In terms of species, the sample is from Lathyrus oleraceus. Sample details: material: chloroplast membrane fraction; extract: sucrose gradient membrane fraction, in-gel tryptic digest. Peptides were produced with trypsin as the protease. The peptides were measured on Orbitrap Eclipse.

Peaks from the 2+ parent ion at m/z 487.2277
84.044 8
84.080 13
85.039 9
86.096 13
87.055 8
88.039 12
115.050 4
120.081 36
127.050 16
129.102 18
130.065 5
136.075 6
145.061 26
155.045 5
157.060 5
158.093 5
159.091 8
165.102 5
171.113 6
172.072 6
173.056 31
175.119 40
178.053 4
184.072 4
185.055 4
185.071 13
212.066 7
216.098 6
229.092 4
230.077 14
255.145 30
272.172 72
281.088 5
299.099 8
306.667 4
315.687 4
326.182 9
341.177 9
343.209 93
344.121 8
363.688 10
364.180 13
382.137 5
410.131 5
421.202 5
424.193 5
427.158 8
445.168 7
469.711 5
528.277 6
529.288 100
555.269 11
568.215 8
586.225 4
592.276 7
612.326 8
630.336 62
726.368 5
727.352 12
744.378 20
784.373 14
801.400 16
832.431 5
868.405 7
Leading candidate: DGGNTWAPR
Probability: 0.99
Could also be: none
Molecular formula: C41H60N14O14; Calculated monoisotopic mass: 972.4413 Da; Precursor error: -0.5 ppm; Share of listed intensity explained: 72%; Bonds covered: 7 of 8; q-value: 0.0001; Source protein: Photosynthesis system II assembly factor Ycf48/Hcf136-like domain-containing protein (KIW84_074030, A0A9D4ZY36); Organism: Pisum sativum; Neutral mass: 972.441 Da; Order not fixed by the main ion series: D1-G2
Labelled peaks: 87.055 is immonium N, 88.039 is a1, 115.050 is internal GG, 145.061 is a2, 155.045 is b2-H2O, 158.093 is y1-NH3, 159.091 is immonium W, 172.072 is internal GN, 173.056 is b2, 175.119 is y1, 212.066 is b3-H2O, 216.098 is internal NT, 229.092 is internal GGN, 230.077 is b3, 255.145 is y2-NH3, 272.172 is y2, 306.667 is y5-H2O 2+, 326.182 is y3-NH3, 343.209 is y3, 344.121 is b4, 363.688 is y6-H2O 2+, 364.180 is y6-NH3 2+, 421.202 is y8-NH3 2+, 427.158 is b5-H2O, 445.168 is b5, 529.288 is y4, 612.326 is y5-H2O, 630.336 is y5, 726.368 is y6-H2O, 727.352 is y6-NH3, 744.378 is y6, 784.373 is y7-NH3, 801.400 is y7